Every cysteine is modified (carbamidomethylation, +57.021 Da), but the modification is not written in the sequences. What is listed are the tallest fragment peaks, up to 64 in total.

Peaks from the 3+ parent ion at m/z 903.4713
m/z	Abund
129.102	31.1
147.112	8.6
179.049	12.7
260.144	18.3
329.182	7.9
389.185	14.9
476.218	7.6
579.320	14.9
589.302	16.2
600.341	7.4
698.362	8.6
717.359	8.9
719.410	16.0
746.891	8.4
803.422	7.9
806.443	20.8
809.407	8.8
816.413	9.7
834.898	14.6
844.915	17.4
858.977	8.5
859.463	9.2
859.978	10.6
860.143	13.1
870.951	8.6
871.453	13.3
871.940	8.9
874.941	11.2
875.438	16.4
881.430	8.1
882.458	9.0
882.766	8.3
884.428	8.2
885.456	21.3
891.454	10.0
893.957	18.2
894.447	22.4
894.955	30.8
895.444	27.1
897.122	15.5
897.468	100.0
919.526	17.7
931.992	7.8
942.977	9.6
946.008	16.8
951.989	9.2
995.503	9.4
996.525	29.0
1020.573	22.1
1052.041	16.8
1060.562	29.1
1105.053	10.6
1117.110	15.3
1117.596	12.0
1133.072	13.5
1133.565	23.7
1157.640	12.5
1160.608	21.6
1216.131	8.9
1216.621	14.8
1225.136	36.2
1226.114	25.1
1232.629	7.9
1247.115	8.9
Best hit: MKESLQTGDLLSTFHTISPSFQLK
Est. probability: 0.99
Monoisotopic mass: 2707.3891 Da | Precursor mass error: +1.1 ppm | Matched intensity: 61% | Bond coverage: 16 of 23 | Residues whose order the peaks leave open: M1-K2, S12-F14, P19-L23
Interpreted peaks: {"y1-18": 129.102, "y1": 147.112, "b2": 260.144, "internal SLQ": 329.182, "b3": 389.185, "b4": 476.218, "y10^2+": 579.320, "b5": 589.302, "b6": 717.359, "y6": 719.410, "y13^2+": 746.891, "y14^2+": 803.422, "y7": 806.443, "b15^2+": 844.915, "y15^2+": 859.978, "b8": 875.438, "b16^2+": 895.444, "p-18^3+": 897.468, "y8": 919.526, "b17-18^2+": 942.977, "y17^2+": 946.008, "b17^2+": 951.989, "b18^2+": 995.503, "y18^2+": 996.525, "y9": 1020.573, "y19-17^2+": 1052.041, "y19^2+": 1060.562, "y20^2+": 1117.110, "y10": 1157.640, "y21^2+": 1160.608, "y22-18^2+": 1216.131, "b11": 1216.621, "y22^2+": 1225.136}

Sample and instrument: Fragmentation = HCD. Material: synthetic peptides.